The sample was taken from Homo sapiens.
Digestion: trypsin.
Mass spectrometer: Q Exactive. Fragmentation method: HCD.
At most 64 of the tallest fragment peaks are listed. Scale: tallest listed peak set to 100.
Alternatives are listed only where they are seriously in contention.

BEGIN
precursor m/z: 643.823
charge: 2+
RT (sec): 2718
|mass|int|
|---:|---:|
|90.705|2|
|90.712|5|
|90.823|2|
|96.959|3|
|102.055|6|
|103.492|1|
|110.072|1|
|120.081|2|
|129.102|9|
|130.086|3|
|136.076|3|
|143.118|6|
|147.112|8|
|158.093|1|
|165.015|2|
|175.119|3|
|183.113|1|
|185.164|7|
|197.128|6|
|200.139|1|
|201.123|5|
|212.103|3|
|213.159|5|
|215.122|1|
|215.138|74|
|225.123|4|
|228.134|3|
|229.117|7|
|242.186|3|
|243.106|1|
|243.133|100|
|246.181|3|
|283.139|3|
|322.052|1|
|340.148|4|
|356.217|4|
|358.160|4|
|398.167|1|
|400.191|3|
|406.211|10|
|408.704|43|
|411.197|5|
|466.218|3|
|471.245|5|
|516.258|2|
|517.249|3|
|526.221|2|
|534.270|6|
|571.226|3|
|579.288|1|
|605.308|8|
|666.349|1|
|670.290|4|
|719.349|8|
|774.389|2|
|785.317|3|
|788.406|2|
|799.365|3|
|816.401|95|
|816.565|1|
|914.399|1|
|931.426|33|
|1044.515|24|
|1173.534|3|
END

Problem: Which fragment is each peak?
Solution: 147.112: y1 +K | 246.181: y2 +V | 406.211: y3 +C(cam) | 534.270: y4 +Q | 605.308: y5 +A | 719.349: y6 +N | 816.401: y7 +P | 408.704: y7^2 | 931.426: y8 +D | 466.218: y8^2 | 1044.515: y9 +I | 243.133: b2 +LE | 356.217: b3 +I | 471.245: b4 +D | 129.102: y1-18 | 130.086: y1-17 | 516.258: y4-18 | 400.191: y7-17^2 | 914.399: y8-17 | 225.123: b2-18 | 215.138: a2 | 201.123: int ID-28 | 212.103: int PN | 229.117: int ID | 283.139: int PNA | 340.148: int EID-18 | 358.160: int EID | 398.167: int DPNA | 411.197: int PNAQ | 571.226: int PNAQC(cam) | 102.055: immonium E

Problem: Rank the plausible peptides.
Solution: {"LEIDPNAQC(cam)VK": "99%"}